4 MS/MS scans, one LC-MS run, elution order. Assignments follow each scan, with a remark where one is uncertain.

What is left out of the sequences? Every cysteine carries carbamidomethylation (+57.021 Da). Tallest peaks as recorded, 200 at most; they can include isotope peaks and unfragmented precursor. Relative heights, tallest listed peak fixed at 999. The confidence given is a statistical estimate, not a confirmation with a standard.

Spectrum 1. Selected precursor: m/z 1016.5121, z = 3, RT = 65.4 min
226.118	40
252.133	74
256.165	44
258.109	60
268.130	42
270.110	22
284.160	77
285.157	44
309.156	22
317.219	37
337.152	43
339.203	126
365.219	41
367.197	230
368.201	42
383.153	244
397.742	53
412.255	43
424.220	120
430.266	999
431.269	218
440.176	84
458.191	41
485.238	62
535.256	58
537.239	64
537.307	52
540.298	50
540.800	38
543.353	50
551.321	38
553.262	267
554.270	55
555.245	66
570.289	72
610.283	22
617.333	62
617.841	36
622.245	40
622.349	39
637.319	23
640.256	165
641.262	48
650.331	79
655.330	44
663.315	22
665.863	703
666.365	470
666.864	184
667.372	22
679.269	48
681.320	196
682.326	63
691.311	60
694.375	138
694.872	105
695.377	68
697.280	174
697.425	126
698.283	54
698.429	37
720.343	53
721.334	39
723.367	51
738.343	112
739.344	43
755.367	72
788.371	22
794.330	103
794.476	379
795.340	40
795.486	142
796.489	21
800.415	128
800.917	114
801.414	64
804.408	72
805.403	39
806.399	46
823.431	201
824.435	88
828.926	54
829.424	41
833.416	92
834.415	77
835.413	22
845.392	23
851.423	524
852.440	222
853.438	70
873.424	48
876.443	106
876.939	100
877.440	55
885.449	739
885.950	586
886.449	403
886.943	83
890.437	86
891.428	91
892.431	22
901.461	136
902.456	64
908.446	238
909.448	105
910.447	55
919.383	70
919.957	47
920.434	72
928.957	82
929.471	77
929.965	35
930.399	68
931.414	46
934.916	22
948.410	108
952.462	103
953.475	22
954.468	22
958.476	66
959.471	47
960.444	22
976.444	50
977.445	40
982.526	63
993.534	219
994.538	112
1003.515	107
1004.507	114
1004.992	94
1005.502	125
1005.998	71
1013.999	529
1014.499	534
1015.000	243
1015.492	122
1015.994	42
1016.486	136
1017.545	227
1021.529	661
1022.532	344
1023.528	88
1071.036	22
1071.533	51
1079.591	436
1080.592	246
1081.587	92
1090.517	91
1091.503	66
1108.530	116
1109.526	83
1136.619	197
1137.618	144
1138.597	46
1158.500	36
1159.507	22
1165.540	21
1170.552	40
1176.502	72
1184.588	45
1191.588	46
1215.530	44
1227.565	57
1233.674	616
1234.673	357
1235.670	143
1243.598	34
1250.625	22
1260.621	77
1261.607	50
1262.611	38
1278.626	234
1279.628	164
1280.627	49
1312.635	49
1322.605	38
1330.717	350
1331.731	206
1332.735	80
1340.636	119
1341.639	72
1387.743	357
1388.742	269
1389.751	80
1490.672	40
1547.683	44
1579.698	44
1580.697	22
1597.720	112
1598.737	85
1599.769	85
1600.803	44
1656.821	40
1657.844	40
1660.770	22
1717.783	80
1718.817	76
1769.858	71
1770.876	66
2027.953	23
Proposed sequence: GIP[Oxidation]GPVGEQGLP[Oxidation]GSP[Oxidation]GPDGPPGPMGPPGLP[Oxidation]GLK
Certainty: 70%
Alternatives: none
Peak identities: GPP internal (252.133) | a3 (256.165) | EQ internal (258.109) | P[Oxidation]GP internal (268.130) | GPD internal (270.110) | b3 (284.160) | GPPG internal (309.156) | y3 (317.219) | PPGL internal (365.219) | P[Oxidation]GPV internal (367.197) | P[Oxidation]GPV internal M+1 (368.201) | y8^2 (397.742) | y4-H2O (412.255) | P[Oxidation]GPVG internal (424.220) | y4 (430.266) | y4 M+1 (431.269) | P[Oxidation]GPDG internal (440.176) | b6 (537.307) | y11^2 (540.298) | y11^2 M+1 (540.800) | y5 (543.353) | PGLP[Oxidation]GL internal (551.321) | P[Oxidation]GPVGE internal (553.262) | P[Oxidation]GPVGE internal M+1 (554.270) | y13^2 (617.333) | y13^2 M+1 (617.841) | y14^2 (665.863) | y14^2 M+1 (666.365) | y14^2 M+2 (666.864) | y14^2 M+3 (667.372) | y15^2 (694.375) | y15^2 M+1 (694.872) | a8 (695.377) | y7 (697.425) | y7 M+1 (698.429) | b8 (723.367) | y8 (794.476) | y8 M+1 (795.486) | y8 M+2 (796.489) | y17^2 (800.415) | y17^2 M+1 (800.917) | y17^2 M+2 (801.414) | a9 (823.431) | a9 M+1 (824.435) | y18^2 (828.926) | y18^2 M+1 (829.424) | b9-H2O (833.416) | b9-H2O M+1 (834.415) | b9-H2O M+2 (835.413) | b9 (851.423) | y19-H2O^2 (876.443) | y19-H2O^2 M+1 (876.939) | y19-H2O^2 M+2 (877.440) | y19^2 (885.449) | y19^2 M+1 (885.950) | y19^2 M+2 (886.449) | y19^2 M+3 (886.943) | b10-H2O (890.437) | b10-NH3 (891.428) | b10-NH3 M+1 (892.431) | b10 (908.446) | b10 M+1 (909.448) | b10 M+2 (910.447) | y20-H2O^2 (919.957) | y20^2 (928.957) | y10 (982.526) | a11 (993.534) | a11 M+1 (994.538) | b11-H2O (1003.515) | b11-NH3 (1004.507) | y22-H2O^2 (1004.992) | y22-H2O^2 M+1 (1005.502) | y22-H2O^2 M+2 (1005.998) | y22^2 (1013.999) | y22^2 M+1 (1014.499) | y22^2 M+2 (1015.000) | b11 (1021.529) | b11 M+1 (1022.532) | b11 M+2 (1023.528) | y11 (1079.591) | y11 M+1 (1080.592) | y11 M+2 (1081.587) | y12 (1136.619) | y12 M+1 (1137.618) | b13 (1191.588) | y13 (1233.674) | y13 M+1 (1234.673) | y13 M+2 (1235.670) | b14-H2O (1260.621) | b14-NH3 (1261.607) | b14-NH3 M+1 (1262.611) | b14 (1278.626) | b14 M+1 (1279.628) | b14 M+2 (1280.627) | y14 (1330.717) | y14 M+1 (1331.731) | y14 M+2 (1332.735) | y15 (1387.743) | y15 M+1 (1388.742) | y15 M+2 (1389.751) | y18 (1656.821) | b18 (1660.770) | b19 (1717.783)

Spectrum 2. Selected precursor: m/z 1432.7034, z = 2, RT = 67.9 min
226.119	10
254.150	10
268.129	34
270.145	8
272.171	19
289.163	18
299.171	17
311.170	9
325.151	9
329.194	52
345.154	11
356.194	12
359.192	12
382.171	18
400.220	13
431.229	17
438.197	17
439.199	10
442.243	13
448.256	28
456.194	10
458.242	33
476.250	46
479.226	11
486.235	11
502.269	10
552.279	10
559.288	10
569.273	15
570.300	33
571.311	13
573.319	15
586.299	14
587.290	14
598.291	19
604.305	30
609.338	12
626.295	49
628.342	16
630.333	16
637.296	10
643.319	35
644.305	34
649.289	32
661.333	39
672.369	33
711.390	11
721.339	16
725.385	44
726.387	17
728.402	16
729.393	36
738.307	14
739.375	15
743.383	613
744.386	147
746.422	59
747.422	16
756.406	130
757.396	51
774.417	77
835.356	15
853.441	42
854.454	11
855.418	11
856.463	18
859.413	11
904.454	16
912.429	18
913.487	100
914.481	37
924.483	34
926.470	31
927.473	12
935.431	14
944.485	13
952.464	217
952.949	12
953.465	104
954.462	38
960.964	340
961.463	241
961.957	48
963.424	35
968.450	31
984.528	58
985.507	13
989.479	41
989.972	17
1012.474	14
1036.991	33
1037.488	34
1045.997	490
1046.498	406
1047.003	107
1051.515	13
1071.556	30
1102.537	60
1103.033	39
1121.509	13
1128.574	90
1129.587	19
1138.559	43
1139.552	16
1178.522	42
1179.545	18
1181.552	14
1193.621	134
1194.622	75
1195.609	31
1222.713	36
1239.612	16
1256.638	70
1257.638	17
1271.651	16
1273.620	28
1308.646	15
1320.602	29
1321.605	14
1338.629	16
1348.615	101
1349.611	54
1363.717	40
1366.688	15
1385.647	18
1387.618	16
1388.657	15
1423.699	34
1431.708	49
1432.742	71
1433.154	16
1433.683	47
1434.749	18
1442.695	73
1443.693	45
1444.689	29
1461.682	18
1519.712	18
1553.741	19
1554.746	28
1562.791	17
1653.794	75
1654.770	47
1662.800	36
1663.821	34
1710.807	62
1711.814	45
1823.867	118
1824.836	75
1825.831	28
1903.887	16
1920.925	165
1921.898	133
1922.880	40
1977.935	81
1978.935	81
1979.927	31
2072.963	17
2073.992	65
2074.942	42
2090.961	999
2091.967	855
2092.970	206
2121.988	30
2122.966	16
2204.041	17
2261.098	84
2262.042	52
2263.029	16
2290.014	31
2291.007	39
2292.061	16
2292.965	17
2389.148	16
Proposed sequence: GFTGLQGLP[Oxidation]GPP[Oxidation]GPNGEQGSAGIP[Oxidation]GPFGPR
Certainty: 90%
Alternatives: none
Modifications: oxidation on P9, oxidation on P12 and oxidation on P24; Theoretical neutral mass: 2863.3889 Da; Error: +1.2 ppm; Bond coverage: 23 of 29; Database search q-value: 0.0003
Peak identities: P[Oxidation]GP internal (268.129) | y2 (272.171) | GLQ internal (299.171) | GPP[Oxidation]G internal (325.151) | y3 (329.194) | b4-H2O (345.154) | GLQG internal (356.194) | P[Oxidation]GPN internal (382.171) | TGLQ internal (400.220) | P[Oxidation]GPP[Oxidation]G internal (438.197) | P[Oxidation]GPP[Oxidation]G internal M+1 (439.199) | a5 (448.256) | b5-H2O (458.242) | b5 (476.250) | PP[Oxidation]GPN internal (479.226) | P[Oxidation]GPFGP internal (569.273) | y5 (573.319) | b6-H2O (586.299) | b6-NH3 (587.290) | b6 (604.305) | y6 (630.333) | b7-H2O (643.319) | b7-NH3 (644.305) | b7 (661.333) | y7 (743.383) | y7 M+1 (744.386) | a8 (746.422) | a8 M+1 (747.422) | b8-H2O (756.406) | b8-NH3 (757.396) | b8 (774.417) | y8 (856.463) | y19^2 (912.429) | y9 (913.487) | b10-H2O (926.470) | b10-H2O M+1 (927.473) | b10 (944.485) | y20-NH3^2 (952.464) | y20^2 (960.964) | y20^2 M+1 (961.463) | y20^2 M+2 (961.957) | y10 (984.528) | y21^2 (989.479) | y21^2 M+1 (989.972) | y22-H2O^2 (1036.991) | y22-H2O^2 M+1 (1037.488) | y22^2 (1045.997) | y22^2 M+1 (1046.498) | y22^2 M+2 (1047.003) | y11 (1071.556) | y23^2 (1102.537) | y23^2 M+1 (1103.033) | y12 (1128.574) | y12 M+1 (1129.587) | y13-NH3 (1239.612) | y13 (1256.638) | y13 M+1 (1257.638) | b14 (1308.646) | precursor-H2O^2 (1423.699) | y15 (1442.695) | y15 M+1 (1443.693) | y15 M+2 (1444.689) | b16-H2O (1461.682) | y17 (1653.794) | y18 (1710.807) | y18 M+1 (1711.814) | y19 (1823.867) | y20-NH3 (1903.887) | y20 (1920.925) | y21 (1977.935) | y21 M+1 (1978.935) | y21 M+2 (1979.927) | y22-H2O (2072.963) | y22-NH3 (2073.992) | y22 (2090.961) | y22 M+1 (2091.967) | y22 M+2 (2092.970) | b23 (2121.988) | y23 (2204.041) | y24 (2261.098) | b25 (2292.061) | b26 (2389.148)

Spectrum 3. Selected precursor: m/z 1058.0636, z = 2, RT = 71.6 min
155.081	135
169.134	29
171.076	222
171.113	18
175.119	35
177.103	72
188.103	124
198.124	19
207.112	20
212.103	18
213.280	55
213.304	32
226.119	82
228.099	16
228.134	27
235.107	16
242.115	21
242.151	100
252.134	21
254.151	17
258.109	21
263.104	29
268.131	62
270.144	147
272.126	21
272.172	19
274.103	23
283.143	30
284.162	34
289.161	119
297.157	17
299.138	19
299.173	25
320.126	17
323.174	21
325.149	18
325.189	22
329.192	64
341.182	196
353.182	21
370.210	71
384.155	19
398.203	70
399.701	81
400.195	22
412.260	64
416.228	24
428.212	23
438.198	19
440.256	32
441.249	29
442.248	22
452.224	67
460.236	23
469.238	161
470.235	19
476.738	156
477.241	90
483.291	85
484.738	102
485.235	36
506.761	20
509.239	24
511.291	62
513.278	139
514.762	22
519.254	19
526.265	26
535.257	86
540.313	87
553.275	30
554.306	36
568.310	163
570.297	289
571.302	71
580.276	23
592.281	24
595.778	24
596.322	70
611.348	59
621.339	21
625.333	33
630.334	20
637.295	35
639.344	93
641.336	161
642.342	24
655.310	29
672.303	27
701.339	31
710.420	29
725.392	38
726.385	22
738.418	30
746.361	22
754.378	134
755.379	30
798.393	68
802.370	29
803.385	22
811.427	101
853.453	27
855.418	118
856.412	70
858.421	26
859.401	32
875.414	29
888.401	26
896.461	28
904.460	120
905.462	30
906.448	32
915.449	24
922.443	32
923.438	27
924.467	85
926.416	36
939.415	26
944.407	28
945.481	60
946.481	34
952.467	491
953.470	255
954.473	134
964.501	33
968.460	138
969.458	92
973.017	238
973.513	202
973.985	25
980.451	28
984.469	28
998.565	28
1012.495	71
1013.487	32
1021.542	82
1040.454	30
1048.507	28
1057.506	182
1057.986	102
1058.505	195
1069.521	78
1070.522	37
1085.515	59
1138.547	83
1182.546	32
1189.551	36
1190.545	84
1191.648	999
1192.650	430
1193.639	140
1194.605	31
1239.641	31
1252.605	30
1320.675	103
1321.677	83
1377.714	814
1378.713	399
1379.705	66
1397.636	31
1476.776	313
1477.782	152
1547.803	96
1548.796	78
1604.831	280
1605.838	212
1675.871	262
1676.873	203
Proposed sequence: GLP[Oxidation]GVAGAVGEP[Oxidation]GPLGIAGPP[Oxidation]GAR
Certainty: 65%
Alternatives: GLP[Oxidation]GVAGAVGEPGP[Oxidation]LGIAGPP[Oxidation]GAR - 5%
Peak identities for the first candidate: GP internal (155.081) | P[Oxidation]G internal (171.076) | b2 (171.113) | y1 (175.119) | AGP internal (226.119) | GVA internal (228.134) | P[Oxidation]GA internal (242.115) | GIA internal (242.151) | P[Oxidation]GP internal (268.131) | P[Oxidation]GV internal (270.144) | b3 (284.162) | VAGA internal (299.173) | b4-H2O (323.174) | GPP[Oxidation]G internal (325.149) | GPLG internal (325.189) | b4 (341.182) | P[Oxidation]GVAG internal (398.203) | y4 (416.228) | b5 (440.256) | P[Oxidation]GVAGA internal (469.238) | a6 (483.291) | b6 (511.291) | y5 (513.278) | a7 (540.313) | y6-NH3 (553.275) | b7 (568.310) | y6 (570.297) | y6 M+1 (571.302) | y13^2 (596.322) | a8 (611.348) | b8-H2O (621.339) | b8 (639.344) | y7 (641.336) | y7 M+1 (642.342) | a9 (710.420) | b9 (738.418) | y9 (811.427) | b11 (924.467) | y22-NH3^2 (964.501) | y22^2 (973.017) | y22^2 M+1 (973.513) | y13 (1191.648) | y13 M+1 (1192.650) | y14 (1320.675) | y14 M+1 (1321.677) | y15 (1377.714) | y15 M+1 (1378.713) | y15 M+2 (1379.705) | y16 (1476.776) | y16 M+1 (1477.782) | y17 (1547.803) | y17 M+1 (1548.796) | y18 (1604.831) | y18 M+1 (1605.838) | y19 (1675.871) | y19 M+1 (1676.873)

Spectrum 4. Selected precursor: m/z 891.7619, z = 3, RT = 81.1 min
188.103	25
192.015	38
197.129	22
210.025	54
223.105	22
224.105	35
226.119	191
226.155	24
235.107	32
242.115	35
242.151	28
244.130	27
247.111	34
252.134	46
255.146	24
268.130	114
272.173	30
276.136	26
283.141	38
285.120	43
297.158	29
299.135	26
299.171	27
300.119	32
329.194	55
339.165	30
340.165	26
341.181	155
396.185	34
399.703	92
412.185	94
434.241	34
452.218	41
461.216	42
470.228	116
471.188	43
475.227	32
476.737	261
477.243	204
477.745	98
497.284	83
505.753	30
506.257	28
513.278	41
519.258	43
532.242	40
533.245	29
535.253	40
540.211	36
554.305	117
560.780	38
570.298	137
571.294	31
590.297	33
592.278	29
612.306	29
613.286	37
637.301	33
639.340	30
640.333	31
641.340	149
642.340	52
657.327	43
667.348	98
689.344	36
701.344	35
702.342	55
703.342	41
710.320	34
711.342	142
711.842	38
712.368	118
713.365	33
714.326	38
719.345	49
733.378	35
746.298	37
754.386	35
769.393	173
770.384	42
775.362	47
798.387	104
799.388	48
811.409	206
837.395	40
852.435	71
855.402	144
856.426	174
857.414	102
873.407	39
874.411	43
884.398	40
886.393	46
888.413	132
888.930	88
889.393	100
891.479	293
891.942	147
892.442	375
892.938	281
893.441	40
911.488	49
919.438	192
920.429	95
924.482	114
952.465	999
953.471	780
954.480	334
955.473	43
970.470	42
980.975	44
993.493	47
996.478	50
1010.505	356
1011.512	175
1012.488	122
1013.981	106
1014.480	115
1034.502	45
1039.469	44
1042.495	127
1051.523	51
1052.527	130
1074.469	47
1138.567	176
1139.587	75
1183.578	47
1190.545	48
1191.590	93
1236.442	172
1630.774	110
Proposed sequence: GFSGLQGPPGPP[Oxidation]GSPGEQGPSGASGPAGPR
Certainty: 40%
Alternatives: GFSGLQGPP[Oxidation]GPPGSPGEQGPSGASGPAGPR - 15%; GFSGLQGPPGPPGSP[Oxidation]GEQGPSGASGPAGPR - 15%
Peak identities for the first candidate: GSP-H2O internal (224.105) | GPA internal (226.119) | GSP internal (242.115) | GPP internal (252.134) | y2-NH3 (255.146) | GPP[Oxidation] internal (268.130) | y2 (272.173) | QGP internal (283.141) | GSPG internal (299.135) | GLQ internal (299.171) | y3 (329.194) | PGEQ internal (412.185) | PP[Oxidation]GSP internal (452.218) | y5 (497.284) | y12^2 (505.753) | y12^2 M+1 (506.257) | PPGPP[Oxidation]G internal (519.258) | y6 (554.305) | y13-H2O^2 (560.780) | b6 (590.297) | y7 (641.340) | y7 M+1 (642.340) | y16-H2O^2 (702.342) | y16^2 (711.342) | y16^2 M+1 (711.842) | y8 (712.368) | y8 M+1 (713.365) | y9 (769.393) | y10 (856.426) | y20^2 (888.413) | y12-NH3 (993.493) | y12 (1010.505) | y12 M+1 (1011.512) | y23^2 (1013.981) | y23^2 M+1 (1014.480) | y24^2 (1042.495) | y13 (1138.567) | y27^2 (1191.590)

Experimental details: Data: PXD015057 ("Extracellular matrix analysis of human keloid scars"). Species of origin: Homo sapiens. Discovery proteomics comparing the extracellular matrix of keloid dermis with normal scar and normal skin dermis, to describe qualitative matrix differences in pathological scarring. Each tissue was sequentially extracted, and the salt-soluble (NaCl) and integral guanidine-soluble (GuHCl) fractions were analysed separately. Experimental condition: material: dermis (de-epithelialized skin); extract: 4 M guanidine hydrochloride (integral ECM fraction). Enzyme used for proteolysis: trypsin. The instrument in this experiment was Q Exactive.